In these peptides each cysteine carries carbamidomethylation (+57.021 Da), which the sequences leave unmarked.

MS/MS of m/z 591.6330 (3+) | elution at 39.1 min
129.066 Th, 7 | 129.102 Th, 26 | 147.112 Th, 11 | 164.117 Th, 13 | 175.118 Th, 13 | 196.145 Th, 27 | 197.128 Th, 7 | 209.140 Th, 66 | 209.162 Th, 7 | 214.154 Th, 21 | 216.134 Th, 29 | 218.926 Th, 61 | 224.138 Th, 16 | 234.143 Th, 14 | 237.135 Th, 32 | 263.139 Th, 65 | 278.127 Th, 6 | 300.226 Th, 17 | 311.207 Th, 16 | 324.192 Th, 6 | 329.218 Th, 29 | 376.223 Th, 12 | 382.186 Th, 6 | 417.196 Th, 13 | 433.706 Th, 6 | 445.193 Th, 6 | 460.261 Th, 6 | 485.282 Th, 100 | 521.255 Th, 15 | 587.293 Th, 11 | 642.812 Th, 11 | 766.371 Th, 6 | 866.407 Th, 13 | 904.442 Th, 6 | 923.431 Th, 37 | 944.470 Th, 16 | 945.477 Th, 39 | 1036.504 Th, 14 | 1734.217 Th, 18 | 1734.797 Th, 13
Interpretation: QIVMQHLGHEDPNVR (almost certain, 99%)
Mods: none
Molecular formula: C75H121N25O23S
Monoisotopic mass: 1771.8788 Da
Precursor error: -0.9 ppm
Matched intensity: 29%
Order taken from the database: Q1-I2, V3-H6, H9-E10, P12-V14
Peak annotations: 175.118 -> y1+, 214.154 -> a2+, 224.138 -> b2-H2O+, 324.192 -> b3-NH3+, 433.706 -> y7++, 485.282 -> y4+, 587.293 -> b10++, 766.371 -> y13++, 866.407 -> y7+, 923.431 -> y8+, 1036.504 -> y9+

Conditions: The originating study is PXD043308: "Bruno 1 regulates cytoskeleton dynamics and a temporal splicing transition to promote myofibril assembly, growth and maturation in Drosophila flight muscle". Biological source: Drosophila melanogaster. The digest was prepared with trypsin. MS/MS on Q Exactive HF, fragmentation by HCD.